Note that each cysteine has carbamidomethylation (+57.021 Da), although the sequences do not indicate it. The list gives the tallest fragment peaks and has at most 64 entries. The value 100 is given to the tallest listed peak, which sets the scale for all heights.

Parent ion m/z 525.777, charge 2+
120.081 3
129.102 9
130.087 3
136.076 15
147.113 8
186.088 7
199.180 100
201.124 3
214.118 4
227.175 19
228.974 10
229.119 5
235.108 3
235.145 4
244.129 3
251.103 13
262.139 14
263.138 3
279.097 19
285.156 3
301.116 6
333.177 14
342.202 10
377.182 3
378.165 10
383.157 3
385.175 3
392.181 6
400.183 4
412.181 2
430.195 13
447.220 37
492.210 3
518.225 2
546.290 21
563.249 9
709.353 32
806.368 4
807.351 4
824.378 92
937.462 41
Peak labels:
147.113: y1 +K
262.139: y2 +D
333.177: y3 +A
447.220: y4 +N
546.290: y5 +V
709.353: y6 +Y
824.378: y7 +D
937.462: y8 +L
227.175: b2 +IL
342.202: b3 +D
129.102: y1-H2O
130.087: y1-NH3
244.129: y2-H2O
430.195: y4-NH3
806.368: y7-H2O
807.351: y7-NH3
199.180: a2
186.088: NA internal
201.124: LD-CO internal
214.118: VN internal
229.119: LD internal
235.145: YV-CO internal
251.103: DY-CO internal
263.138: YV internal
279.097: DY internal
285.156: VNA internal
301.116: NAD internal
377.182: YVN internal
378.165: DYV internal
392.181: LDY internal
400.183: VNAD internal
492.210: DYVN internal
136.076: immonium Y
Potential peptides:
1. ILDYVNADK, very high
Mods: none | Chemical formula: C47H75N11O16 | Calculated mass: 1049.5393 Da | Explained intensity: 94% | Cleavages seen: 8 of 8 | Precursor neutral mass: 1049.539 Da

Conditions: The enzyme used for digestion was trypsin. MS instrument: Orbitrap Exploris 480 | fragmentation: HCD.